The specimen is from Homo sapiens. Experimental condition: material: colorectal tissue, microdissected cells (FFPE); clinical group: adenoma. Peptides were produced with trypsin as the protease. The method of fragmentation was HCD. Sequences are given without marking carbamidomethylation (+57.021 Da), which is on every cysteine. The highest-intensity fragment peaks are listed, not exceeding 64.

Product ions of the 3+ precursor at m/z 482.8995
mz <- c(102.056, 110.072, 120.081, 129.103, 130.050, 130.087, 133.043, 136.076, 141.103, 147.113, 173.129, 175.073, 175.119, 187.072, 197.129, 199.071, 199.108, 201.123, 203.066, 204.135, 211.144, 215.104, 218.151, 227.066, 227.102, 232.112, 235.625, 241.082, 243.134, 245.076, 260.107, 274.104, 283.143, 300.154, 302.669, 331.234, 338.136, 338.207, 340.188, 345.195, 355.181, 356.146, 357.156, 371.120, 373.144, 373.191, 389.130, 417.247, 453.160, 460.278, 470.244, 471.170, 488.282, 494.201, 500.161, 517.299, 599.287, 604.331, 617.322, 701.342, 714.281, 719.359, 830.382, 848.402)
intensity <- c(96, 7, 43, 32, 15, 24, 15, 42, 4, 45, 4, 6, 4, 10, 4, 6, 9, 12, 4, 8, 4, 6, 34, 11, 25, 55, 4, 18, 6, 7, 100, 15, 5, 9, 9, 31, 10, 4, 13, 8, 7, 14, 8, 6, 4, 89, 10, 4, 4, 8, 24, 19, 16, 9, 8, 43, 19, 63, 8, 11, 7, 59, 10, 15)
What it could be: {"CVLPEEDSGELAK": "99%"}
Mods: only the fixed ones
Formula: C60H99N15O24S
Source protein: Serine-threonine kinase receptor-associated protein (STRAP, Q9Y3F4)
Observed mass: 1445.677 Da
Ion assignments:
260.107 b2+
102.056 E immonium
373.191 b3+
604.331 y6+
719.359 y7+
232.112 a2+
147.113 y1+
517.299 y5+
218.151 y2+
129.103 y1-H2O+
331.234 y3+
227.102 int(PE)
470.244 b4+
130.087 y1-NH3+
471.170 int(PEED)
599.287 b5+
848.402 y8+
133.043 a1+
274.104 int(SGE)
356.146 int(PEE)
340.188 int(LPE)
201.123 y2-NH3+
701.342 y7-H2O+
227.066 int(ED-H2O)
338.136 int(PEE-H2O)
389.130 int(EDSG)
187.072 int(GE)
302.669 y6++
300.154 int(GEL)
199.108 int(PE-CO)
345.195 a3+
460.278 y4+
355.181 b3-H2O+
245.076 int(ED)
243.134 int(EL)
175.073 int(DS-CO)
203.066 int(DS)
211.144 int(LP)